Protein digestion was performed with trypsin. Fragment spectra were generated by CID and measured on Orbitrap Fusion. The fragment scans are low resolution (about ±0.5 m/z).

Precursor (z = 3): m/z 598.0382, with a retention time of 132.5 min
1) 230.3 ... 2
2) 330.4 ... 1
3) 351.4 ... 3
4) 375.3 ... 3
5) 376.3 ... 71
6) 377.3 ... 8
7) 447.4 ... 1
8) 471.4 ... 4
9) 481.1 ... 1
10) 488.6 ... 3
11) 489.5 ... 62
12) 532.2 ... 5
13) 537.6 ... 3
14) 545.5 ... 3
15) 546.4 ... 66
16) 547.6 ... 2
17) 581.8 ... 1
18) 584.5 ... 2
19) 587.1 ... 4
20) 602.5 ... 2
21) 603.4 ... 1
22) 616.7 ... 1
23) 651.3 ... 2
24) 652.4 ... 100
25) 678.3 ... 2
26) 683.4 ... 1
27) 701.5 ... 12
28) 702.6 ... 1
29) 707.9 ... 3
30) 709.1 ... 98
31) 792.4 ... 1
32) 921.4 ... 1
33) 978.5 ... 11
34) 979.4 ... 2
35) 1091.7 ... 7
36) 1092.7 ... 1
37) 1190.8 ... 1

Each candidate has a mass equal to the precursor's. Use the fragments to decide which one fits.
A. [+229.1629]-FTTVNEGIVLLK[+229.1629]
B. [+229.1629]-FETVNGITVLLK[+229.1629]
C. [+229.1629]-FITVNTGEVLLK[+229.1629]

A - [+229.1629]-FTTVNEGIVLLK[+229.1629]. A count of matched b and y ions gives 11 for A, 8 for B and 8 for C.

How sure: secure
Peak annotations: 351.4 [y4²⁺], 376.3 [y1], 471.4 [y2-H2O], 489.5 [y2], 537.6 [b8-H2O²⁺], 546.4 [b8²⁺], 587.1 [b9-H2O²⁺], 652.4 [b10²⁺], 701.5 [y4], 702.6 [y4 iso1], 978.5 [b7], 979.4 [b7 iso1], 1091.7 [b8], 1092.7 [b8 iso1]